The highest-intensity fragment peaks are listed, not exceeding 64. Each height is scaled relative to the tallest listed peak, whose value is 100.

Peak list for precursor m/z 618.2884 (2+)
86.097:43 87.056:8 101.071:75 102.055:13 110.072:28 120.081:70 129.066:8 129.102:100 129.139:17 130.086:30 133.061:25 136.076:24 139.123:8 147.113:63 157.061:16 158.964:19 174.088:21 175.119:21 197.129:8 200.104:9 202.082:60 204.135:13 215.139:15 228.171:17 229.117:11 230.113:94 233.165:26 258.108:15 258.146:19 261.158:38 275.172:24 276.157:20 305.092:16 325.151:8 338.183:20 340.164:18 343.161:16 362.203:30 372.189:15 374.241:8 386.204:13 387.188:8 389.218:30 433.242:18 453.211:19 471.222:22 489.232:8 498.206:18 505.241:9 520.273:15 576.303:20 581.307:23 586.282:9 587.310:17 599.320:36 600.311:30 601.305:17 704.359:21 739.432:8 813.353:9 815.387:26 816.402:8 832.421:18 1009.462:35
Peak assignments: 147.113: y1, 374.241: y3, 576.303: y5, 704.359: y6, 832.421: y7, 202.082: b2, 305.092: b3, 129.102: y1-H2O, 130.086: y1-NH3, 815.387: y7-NH3, 87.056: a1, 174.088: a2, 343.161: internal-DNL, 86.097: L/I immonium, 101.071: Q immonium
Best candidate: NSCVQQSDNLK (almost certain, 99%)
PTMs: none; Elemental formula: C48H82N16O20S; Theoretical neutral mass: 1234.5612 Da; Intensity explained: 34%; Bond coverage: 7 of 10; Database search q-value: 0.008; From protein: PHD finger protein 3 (PHF3, Q92576); Measured neutral mass: 1234.562 Da; Order taken from the database: N1-S2, S7-D8, N9-L10

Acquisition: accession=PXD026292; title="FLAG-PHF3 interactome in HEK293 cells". The sample material stems from Homo sapiens. Experimental condition: strain: HEK293T; material: cells (anti-FLAG immunoprecipitate); time: 48 h after transfection. The proteins were cleaved with trypsin. Instrument: Q Exactive (fragmentation by HCD).